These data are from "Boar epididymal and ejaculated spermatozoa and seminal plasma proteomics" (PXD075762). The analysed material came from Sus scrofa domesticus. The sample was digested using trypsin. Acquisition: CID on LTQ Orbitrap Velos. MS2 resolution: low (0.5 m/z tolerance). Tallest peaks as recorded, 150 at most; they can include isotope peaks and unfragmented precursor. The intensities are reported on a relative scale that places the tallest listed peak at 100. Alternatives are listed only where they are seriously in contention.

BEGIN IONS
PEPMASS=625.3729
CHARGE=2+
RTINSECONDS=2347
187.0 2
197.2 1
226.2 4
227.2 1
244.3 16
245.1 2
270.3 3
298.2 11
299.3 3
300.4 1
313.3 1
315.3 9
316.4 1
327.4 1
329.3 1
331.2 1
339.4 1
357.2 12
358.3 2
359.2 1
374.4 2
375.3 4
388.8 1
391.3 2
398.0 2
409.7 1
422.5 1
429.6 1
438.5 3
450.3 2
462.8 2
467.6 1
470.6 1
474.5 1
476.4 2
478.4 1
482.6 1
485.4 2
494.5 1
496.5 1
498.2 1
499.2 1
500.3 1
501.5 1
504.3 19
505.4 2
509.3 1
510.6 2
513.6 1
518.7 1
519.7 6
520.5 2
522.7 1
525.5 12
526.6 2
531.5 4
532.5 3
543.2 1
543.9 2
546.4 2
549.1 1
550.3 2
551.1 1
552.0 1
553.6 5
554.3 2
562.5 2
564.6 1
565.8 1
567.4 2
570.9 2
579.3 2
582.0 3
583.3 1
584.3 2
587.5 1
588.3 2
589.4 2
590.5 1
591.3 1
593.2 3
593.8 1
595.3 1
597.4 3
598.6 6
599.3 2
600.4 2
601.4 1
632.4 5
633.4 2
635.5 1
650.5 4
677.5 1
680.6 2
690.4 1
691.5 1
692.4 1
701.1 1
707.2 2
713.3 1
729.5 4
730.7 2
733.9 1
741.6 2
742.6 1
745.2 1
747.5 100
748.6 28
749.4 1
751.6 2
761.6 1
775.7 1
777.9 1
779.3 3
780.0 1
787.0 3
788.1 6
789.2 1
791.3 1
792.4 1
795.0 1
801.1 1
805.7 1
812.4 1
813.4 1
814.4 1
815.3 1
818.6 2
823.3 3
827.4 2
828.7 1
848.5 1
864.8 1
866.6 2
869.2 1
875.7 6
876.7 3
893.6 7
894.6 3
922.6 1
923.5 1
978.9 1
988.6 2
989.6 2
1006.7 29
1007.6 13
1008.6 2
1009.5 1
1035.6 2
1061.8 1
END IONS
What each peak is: 244.3 y2+ +PK, 553.6 y5+ +PVI, 650.5 y6+ +P, 747.5 y7+ +P, 875.7 y8+ +K, 531.5 y9++ +W, 582.0 y10++ +T, 375.3 b3+ +STW, 600.4 b5+ +KP, 893.6 b8+ +PPV, 1006.7 b9+ +I, 226.2 y2-H2O+, 357.2 b3-H2O+, 988.6 b9-H2O+, 601.4 b5+ 13C, 748.6 y7+ 13C, 894.6 b8+ 13C, 989.6 b9-H2O+ 13C, 1007.6 b9+ 13C
Call: STWKPPPVIPK - high
Modifications: none
Error: +6.6 ppm
Backbone bonds with an ion: 8 of 10
Protein match: Radial spoke head 6 homolog A (RSPH6A, A0A287AGL6)
Residues: 414-424